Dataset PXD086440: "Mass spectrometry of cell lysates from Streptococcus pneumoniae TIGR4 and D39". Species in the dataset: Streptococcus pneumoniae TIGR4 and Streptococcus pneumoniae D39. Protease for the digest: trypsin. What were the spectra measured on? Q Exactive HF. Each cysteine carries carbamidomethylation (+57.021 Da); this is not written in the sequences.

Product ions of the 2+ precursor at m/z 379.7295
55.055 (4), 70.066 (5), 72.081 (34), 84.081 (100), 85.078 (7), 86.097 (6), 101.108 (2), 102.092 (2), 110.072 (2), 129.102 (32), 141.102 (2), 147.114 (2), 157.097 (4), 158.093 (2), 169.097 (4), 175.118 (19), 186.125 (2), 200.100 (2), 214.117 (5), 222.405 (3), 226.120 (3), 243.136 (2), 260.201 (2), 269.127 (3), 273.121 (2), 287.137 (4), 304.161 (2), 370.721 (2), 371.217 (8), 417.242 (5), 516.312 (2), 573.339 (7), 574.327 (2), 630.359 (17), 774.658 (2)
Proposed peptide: KGGVLER [99%]
Mods: none; Formula: C32H59N11O10; Error: -0.3 ppm; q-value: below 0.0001; Precursor neutral mass: 757.444 Da; Stretches of unproven order: none
Matched peaks: imm. V = 72.081, imm. K-NH3 = 84.081, imm. L/I = 86.097, a(1) = 101.108, y(1)-NH3 = 158.093, b(2)-NH3 = 169.097, y(1) = 175.118, b(2) = 186.125, int GGV = 214.117, b(3)-NH3 = 226.120, y(2)-NH3 = 287.137, y(2) = 304.161, precursor-H2O++ = 370.721, precursor-NH3++ = 371.217, y(3) = 417.242, y(4) = 516.312, y(5) = 573.339, y(6) = 630.359